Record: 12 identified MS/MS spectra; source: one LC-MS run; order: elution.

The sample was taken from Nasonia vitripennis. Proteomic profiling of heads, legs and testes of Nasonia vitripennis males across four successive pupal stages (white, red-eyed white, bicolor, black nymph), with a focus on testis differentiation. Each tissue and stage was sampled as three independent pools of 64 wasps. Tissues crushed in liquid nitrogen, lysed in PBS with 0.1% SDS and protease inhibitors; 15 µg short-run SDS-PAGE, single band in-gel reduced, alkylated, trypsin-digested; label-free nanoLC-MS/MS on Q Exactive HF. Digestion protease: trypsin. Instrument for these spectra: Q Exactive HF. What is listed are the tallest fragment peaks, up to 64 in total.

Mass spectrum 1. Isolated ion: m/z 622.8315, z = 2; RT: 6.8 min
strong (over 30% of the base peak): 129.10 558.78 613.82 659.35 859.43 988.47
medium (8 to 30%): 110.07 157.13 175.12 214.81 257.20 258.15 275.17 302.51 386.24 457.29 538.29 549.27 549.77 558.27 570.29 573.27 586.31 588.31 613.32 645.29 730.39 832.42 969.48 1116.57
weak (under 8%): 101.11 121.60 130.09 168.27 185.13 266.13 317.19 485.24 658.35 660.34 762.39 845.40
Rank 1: KKEEAAAAEAAR [firm, 99%]
Error: -2.9 ppm
Residues the ladder does not order: A7-E9
Peak annotations: 988.47: y10, 558.78: y11²⁺, 613.82: precursor-H2O²⁺, 859.43: y9, 659.35: y7, 730.39: y8, 549.77: y11-H2O²⁺, 257.20: b2, 175.12: y1, 258.15: internal KE, 386.24: b3, 1116.57: y11, 588.31: y6, 101.11: a1, 317.19: y3

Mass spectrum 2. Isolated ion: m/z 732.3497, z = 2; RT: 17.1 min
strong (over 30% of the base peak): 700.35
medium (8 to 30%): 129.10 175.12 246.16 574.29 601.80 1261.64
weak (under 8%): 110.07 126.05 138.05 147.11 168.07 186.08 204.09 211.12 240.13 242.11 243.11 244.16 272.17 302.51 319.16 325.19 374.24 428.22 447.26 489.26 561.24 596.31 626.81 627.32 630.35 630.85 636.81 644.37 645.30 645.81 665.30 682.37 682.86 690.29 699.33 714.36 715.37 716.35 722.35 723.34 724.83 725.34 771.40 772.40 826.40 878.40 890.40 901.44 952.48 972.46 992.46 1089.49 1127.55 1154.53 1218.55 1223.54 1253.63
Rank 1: ARAEM(ox)LSDQAEAR [good, 90%]
Error: +1.0 ppm
Residues the ladder does not order: A1-E4, M5-D8, Q9-A10
Peak annotations: 700.35: precursor-CH4SO²⁺, 246.16: y2, 574.29: y5, 175.12: y1, 723.34: precursor-H2O²⁺, 890.40: b8, 826.40: b8-CH4SO, 1218.55: b11, 645.30: b12²⁺, 211.12: b2-NH3, 1089.49: b10, 428.22: b4

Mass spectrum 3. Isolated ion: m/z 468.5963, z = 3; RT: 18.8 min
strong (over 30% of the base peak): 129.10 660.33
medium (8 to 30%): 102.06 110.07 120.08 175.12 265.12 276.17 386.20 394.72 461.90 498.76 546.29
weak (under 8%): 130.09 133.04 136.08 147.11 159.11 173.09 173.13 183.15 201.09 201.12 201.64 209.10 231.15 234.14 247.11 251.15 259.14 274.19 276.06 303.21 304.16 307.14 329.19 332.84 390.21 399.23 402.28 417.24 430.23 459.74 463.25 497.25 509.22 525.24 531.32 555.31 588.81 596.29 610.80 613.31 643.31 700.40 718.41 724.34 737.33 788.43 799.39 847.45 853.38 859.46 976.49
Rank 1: KVSIEEENKLSK [good, 90%]
Error: +0.2 ppm
Residues the ladder does not order: K1-V2, S3-I4, E7-L10
Peak annotations: 129.10: y1-H2O, 102.06: immonium E, 147.11: y1, 976.49: y8, 588.81: y10²⁺, 130.09: y1-NH3, 234.14: y2, 847.45: y7, 700.40: y6-H2O, 718.41: y6
Another precursor seems to contribute: EYLHAQEEVKR/3 at m/z 467.91, with 175.12: y1, 303.21: y2, 402.28: y3, 531.32: y4, 788.43: y6, 859.46: y7

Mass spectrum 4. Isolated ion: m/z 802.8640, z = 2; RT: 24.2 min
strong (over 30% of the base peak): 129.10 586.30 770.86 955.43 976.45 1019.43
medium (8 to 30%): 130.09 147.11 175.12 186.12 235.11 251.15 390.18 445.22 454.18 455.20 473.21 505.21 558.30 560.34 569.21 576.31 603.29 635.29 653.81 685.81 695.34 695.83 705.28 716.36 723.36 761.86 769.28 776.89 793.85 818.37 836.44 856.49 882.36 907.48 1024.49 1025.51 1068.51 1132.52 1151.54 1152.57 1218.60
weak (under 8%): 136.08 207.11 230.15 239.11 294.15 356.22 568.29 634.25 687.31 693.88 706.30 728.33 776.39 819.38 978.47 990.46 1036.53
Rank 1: YATHLHLAEDC(cam)M(ox)K [firm, 99%]
Error: +0.7 ppm
Residues the ladder does not order: Y1-A2
Peak annotations: 770.86: precursor-CH4SO²⁺, 955.43: y8-CH4SO, 129.10: y1-H2O, 586.30: b5, 1019.43: y8, 473.21: b4, 1151.54: b10, 558.30: a5, 147.11: y1, 836.44: b7, 723.36: b6, 769.28: y6, 390.18: y3-CH4SO, 1068.51: y9-CH4SO, 818.37: y7-CH4SO, 685.81: y11²⁺, 454.18: y3, 793.85: precursor-H2O²⁺, 653.81: y11-CH4SO²⁺, 445.22: a4, 882.36: y7, 907.48: b8, 235.11: b2, 635.29: y10²⁺, 130.09: y1-NH3, 1132.52: y9, 569.21: y4, 603.29: y10-CH4SO²⁺, 455.20: b4-H2O, 505.21: y4-CH4SO, 1036.53: b9, 294.15: y2, 136.08: immonium Y, 634.25: y5-CH4SO, 230.15: y2-CH4SO, 568.29: b5-H2O, 207.11: a2

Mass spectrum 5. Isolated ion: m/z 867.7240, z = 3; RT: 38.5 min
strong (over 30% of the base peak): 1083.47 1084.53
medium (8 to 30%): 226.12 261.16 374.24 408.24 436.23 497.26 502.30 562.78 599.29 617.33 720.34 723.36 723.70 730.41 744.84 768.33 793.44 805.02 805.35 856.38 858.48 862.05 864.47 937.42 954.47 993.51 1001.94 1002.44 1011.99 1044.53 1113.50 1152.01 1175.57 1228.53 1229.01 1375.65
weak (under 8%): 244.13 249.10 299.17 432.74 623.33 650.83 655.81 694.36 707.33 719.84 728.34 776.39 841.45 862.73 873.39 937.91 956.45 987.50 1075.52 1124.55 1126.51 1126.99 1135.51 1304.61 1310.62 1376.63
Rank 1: AVQHYEQAADYFRGEESNSSANK [good, 90%]
Error: -1.0 ppm
Residues the ladder does not order: A1-Q3, A8-D10, Y11-E16, S17-A21, N22-K23
Peak annotations: 1083.47: y19²⁺, 261.16: y2, 1002.44: y18²⁺ 13C, 1152.01: y20²⁺, 768.33: y20³⁺, 1001.94: y18²⁺, 744.84: y13²⁺, 436.23: b4, 599.29: b5, 862.05: precursor-NH3³⁺, 937.42: y17²⁺, 1113.50: b10, 408.24: a4, 728.34: b6, 244.13: y2-NH3, 873.39: y16²⁺, 299.17: b3, 707.33: y7

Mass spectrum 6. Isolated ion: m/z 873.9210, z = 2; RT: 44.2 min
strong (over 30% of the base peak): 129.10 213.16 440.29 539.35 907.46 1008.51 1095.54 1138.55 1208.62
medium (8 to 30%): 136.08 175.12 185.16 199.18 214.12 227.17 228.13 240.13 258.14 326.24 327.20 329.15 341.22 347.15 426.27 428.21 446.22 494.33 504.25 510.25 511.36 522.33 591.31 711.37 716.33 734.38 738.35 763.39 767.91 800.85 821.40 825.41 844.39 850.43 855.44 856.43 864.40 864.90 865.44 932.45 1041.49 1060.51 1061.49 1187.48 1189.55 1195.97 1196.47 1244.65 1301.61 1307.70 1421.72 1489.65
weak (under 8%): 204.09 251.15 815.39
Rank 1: STSAVYPGYSPYAQQK [good, 90%]
Error: +0.8 ppm
Residues the ladder does not order: S1-A4, G8-Y9, P11-K16
Peak annotations: 1138.55: y10, 129.10: y1-H2O, 864.90: precursor-H2O²⁺, 329.15: b4-H2O, 1301.61: y11, 734.38: y6, 347.15: b4, 428.21: b5-H2O, 446.22: b5, 821.40: y7, 136.08: immonium Y, 258.14: y2-NH3, 1041.49: y9
Another precursor seems to contribute: VLLNVISTGSTASSNKR/2 at m/z 873.99, with 175.12: y1, 213.16: b2, 326.24: b3, 440.29: b4, 539.35: b5, 907.46: y9, 1008.51: y10, 1095.54: y11, 1208.62: y12, 1421.72: y14

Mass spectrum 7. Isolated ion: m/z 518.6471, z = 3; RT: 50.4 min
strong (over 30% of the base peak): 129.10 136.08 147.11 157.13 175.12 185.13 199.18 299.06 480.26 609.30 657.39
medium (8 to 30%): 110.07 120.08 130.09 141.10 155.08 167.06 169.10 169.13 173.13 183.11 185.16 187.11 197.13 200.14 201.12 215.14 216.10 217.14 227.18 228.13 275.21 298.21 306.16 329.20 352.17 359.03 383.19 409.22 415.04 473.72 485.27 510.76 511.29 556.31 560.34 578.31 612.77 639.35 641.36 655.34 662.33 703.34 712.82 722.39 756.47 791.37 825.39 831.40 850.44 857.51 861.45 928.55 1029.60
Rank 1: ALILNTATVPAVDKK [firm, 99%]
Error: +0.4 ppm
Residues the ladder does not order: A1-L2, L4-N5, A11-D13
Peak annotations: 129.10: y1-H2O, 657.39: y6, 157.13: a2, 185.13: b2, 147.11: y1, 857.51: y8, 329.20: y6²⁺, 383.19: internal PAVD, 275.21: y2, 130.09: y1-NH3, 928.55: y9, 298.21: b3, 511.29: internal PAVDK, 187.11: y3-NH3²⁺, 756.47: y7, 1029.60: y10, 560.34: y5

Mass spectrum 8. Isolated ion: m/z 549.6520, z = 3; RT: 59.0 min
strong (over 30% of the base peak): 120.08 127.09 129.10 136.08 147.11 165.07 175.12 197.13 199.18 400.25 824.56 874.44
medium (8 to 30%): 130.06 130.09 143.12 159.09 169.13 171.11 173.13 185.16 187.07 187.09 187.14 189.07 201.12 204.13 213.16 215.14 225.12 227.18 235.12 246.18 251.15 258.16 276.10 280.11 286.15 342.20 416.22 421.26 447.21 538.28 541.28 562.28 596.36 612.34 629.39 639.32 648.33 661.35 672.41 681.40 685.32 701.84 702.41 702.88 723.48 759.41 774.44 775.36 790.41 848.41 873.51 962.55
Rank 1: VWPHKEFPLIPVGK [good, 90%]
Error: -0.2 ppm
Residues the ladder does not order: P3-F7, P8-I10, P11-V12
Peak annotations: 129.10: y1-H2O, 120.08: immonium F, 400.25: y4, 147.11: y1, 130.09: y1-NH3, 774.44: y13²⁺, 258.16: a2, 159.09: immonium W, 681.40: y12²⁺, 204.13: y2, 286.15: b2, 723.48: y7

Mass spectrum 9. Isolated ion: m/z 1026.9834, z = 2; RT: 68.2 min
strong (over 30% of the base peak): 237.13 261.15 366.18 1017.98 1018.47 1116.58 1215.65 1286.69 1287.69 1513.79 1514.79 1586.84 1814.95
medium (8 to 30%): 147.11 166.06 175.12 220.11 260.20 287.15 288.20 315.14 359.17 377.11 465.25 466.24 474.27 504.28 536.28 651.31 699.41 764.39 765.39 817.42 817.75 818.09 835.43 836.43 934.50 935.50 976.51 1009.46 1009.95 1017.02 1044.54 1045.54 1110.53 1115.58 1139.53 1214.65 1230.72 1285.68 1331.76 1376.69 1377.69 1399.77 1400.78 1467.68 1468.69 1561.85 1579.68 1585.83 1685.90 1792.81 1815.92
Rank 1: QWLEEIDRYAC(cam)DNVNK [good, 90%]
Error: +7.4 ppm
Residues the ladder does not order: Q1-W2, L3-D7, R8-D12, N13-V14
Peak annotations: 1018.47: precursor-NH3²⁺, 1017.98: precursor-H2O²⁺, 261.15: y2, 474.27: y4, 147.11: y1, 287.15: a2, 1579.68: b12, 315.14: b2, 1792.81: b14, 1139.53: y9

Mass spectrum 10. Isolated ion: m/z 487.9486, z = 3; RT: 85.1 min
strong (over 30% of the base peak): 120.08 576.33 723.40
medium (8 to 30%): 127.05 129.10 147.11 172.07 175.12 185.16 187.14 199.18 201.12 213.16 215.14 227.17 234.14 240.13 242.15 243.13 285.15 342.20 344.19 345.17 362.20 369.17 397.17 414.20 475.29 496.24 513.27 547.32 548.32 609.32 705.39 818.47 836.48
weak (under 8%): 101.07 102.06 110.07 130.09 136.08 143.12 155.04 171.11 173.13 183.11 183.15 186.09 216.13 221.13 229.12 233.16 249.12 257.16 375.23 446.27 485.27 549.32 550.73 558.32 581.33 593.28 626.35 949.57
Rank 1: GNLEVLLFTLQSK [firm, 99%]
Error: +0.1 ppm
Residues the ladder does not order: G1-N2
Peak annotations: 120.08: immonium F, 723.40: y6, 576.33: y5, 475.29: y4, 129.10: y1-H2O, 172.07: b2, 836.48: y7, 362.20: y3, 344.19: y3-H2O, 243.13: internal LE, 345.17: y3-NH3, 199.18: internal LL-CO, 215.14: internal TL, 705.39: y6-H2O, 342.20: internal LEV, 185.16: internal VL-CO, 187.14: internal TL-CO, 496.24: b5-NH3, 201.12: internal EV-CO, 609.32: b6-NH3, 234.14: y2, 513.27: b5, 414.20: b4, 147.11: y1, 818.47: y7-H2O, 242.15: internal LQ, 285.15: b3, 397.17: b4-NH3, 213.16: internal VL, 227.17: internal LL, 229.12: internal EV, 155.04: b2-NH3, 101.07: immonium Q, 221.13: internal FT-CO, 626.35: b6, 249.12: internal FT, 558.32: y5-H2O, 130.09: y1-NH3, 949.57: y8, 485.27: a5, 216.13: y2-H2O, 257.16: a3, 102.06: immonium E

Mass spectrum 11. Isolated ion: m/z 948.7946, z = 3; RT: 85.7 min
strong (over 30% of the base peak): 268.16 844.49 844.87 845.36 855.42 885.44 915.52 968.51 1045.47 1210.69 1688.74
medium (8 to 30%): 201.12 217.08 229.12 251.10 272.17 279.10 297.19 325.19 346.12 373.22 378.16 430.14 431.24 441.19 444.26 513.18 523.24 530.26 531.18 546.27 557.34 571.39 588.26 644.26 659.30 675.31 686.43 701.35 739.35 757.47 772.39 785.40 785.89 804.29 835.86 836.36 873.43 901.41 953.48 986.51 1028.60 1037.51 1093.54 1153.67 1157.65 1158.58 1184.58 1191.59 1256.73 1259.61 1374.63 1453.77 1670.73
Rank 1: GIPAVFDELTIPGC(cam)DTLC(cam)PLEDFHK [good, 90%]
Error: +3.9 ppm
Residues the ladder does not order: G1-P3, A4-T10, P12-C14, T16-L17, P19-L20, F23-K25
Peak annotations: 844.87: y14²⁺, 1688.74: y14, 885.44: y7, 1045.47: y8, 268.16: b3, 430.14: internal PGC(cam)D, 1259.61: y10, 530.26: internal PAVFD, 659.30: internal PAVFDE, 836.36: y14-NH3²⁺, 675.31: y5, 1374.63: y11, 835.86: y14-H2O²⁺, 546.27: y4, 431.24: y3, 901.41: y15²⁺, 531.18: internal PGC(cam)DT, 523.24: y8²⁺, 1670.73: y14-H2O
Another precursor seems to contribute: DYVPAKPSEELTGTVVEIASADAIIVR/3 at m/z 948.50, with 279.10: b2, 378.16: b3, 571.39: y5, 844.49: y8, 915.52: y9, 1028.60: y10, 1157.65: y11

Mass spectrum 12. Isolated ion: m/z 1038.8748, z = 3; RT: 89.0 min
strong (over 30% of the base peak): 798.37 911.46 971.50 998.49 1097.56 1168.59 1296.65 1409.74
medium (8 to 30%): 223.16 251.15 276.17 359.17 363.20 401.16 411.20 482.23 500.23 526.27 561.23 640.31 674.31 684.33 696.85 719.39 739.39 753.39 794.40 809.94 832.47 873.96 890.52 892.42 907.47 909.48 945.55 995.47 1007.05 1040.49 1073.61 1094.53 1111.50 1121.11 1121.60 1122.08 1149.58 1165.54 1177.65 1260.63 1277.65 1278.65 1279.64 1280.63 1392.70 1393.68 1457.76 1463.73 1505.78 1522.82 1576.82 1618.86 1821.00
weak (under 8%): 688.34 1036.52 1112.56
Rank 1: TVPNFSDIPSHVGQLLIQAVSINSAYTSR [firm, 98%]
Error: -3.8 ppm
Residues the ladder does not order: T1-V2, P3-D7, I8-V12, G13-L15, S24-A25, T27-R29
Peak annotations: 998.49: y9, 1097.56: y10, 1168.59: y11, 1296.65: y12, 798.37: y7, 911.46: y8, 1409.74: y13, 561.23: internal PNFSD, 1457.76: y27²⁺, 674.31: internal PNFSDI, 873.96: y16-NH3²⁺, 640.31: y12-NH3²⁺, 1278.65: y12-H2O, 684.33: y6, 359.17: internal PNF, 809.94: y15-NH3²⁺, 1392.70: y13-NH3, 526.27: y4, 1522.82: y14, 363.20: y3, 1821.00: y17, 1177.65: y22²⁺